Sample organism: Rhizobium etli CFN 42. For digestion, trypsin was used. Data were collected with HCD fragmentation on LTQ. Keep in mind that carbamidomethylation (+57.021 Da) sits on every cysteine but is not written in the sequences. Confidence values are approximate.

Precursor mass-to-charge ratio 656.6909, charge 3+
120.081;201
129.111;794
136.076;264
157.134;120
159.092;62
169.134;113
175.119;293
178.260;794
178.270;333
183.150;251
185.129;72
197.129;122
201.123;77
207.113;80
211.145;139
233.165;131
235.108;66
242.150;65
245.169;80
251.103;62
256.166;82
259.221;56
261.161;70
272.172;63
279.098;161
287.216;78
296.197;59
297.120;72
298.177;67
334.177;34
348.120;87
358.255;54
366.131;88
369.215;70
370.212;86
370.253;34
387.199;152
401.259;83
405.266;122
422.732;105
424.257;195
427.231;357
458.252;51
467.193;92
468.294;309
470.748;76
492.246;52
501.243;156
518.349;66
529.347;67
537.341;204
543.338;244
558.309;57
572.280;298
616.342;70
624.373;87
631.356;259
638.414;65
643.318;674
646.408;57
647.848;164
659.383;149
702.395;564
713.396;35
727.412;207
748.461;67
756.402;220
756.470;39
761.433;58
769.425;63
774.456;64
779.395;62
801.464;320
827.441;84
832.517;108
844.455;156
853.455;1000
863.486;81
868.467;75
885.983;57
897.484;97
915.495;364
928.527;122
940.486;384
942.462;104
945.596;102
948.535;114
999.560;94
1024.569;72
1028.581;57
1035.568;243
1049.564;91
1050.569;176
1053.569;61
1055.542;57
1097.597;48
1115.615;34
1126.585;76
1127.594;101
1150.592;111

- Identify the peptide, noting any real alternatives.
  PVVQISYGAISPIAANPDR
ID confidence: 99%

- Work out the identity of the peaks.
  136.076: immonium Y; 169.134: a2; 175.119: y1; 197.129: b2; 242.150: internal-GAI; 256.166: internal-IAA; 296.197: b3; 298.177: internal-ISP; 369.215: internal-AISP; 370.212: internal-IAAN; 387.199: y3; 424.257: b4; 427.231: y8++; 470.748: y9++; 492.246: internal-QISY; 501.243: y4; 537.341: b5; 572.280: y5; 624.373: b6; 643.318: y6; 756.402: y7; 769.425: b7-H2O; 844.455: b8; 853.455: y8; 897.484: b9-H2O; 915.495: b9; 940.486: y9; 1028.581: b10; 1035.568: y10-H2O; 1053.569: y10; 1097.597: b11-H2O; 1115.615: b11

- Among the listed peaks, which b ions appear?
  b2, b3, b4, b5, b6, b8, b9, b10 and b11.

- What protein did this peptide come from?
  Probable phosphatidylethanolamine N-methyltransferase/phosphatidyl-N-methylethanolamineN-methyltransferase protein (RHE_CH00316, Q2KDE8), residues 157 to 175.

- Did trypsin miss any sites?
  None were missed.

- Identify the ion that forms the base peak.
  The ion y8 accounts for m/z 853.455: the last 8 residues (PIAANPDR), charge 1+.